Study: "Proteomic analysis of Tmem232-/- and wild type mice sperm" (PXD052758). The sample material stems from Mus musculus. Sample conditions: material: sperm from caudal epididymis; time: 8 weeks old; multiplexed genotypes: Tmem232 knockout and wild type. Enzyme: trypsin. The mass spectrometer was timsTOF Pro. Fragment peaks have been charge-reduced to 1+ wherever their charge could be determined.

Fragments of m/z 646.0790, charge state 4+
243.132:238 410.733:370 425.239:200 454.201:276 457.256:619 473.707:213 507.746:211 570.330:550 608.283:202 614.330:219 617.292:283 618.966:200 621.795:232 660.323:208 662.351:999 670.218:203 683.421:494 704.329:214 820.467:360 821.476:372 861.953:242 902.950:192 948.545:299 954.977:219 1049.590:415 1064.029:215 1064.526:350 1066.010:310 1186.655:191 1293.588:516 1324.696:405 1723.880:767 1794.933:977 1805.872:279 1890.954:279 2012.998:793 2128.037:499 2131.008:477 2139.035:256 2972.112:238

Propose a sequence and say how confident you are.
LELVDSMANWVHHTQHILPQGR, probability 0.99

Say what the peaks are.
662.35 y11++; 457.26 y4; 570.33 y5; 683.42 y6; 1049.59 y9; 821.48 y7 isotope; 820.47 y7; 1064.53 y18++ isotope; 948.55 y8; 861.95 y14++; 243.13 b2; 1064.03 y18++; 1186.66 y10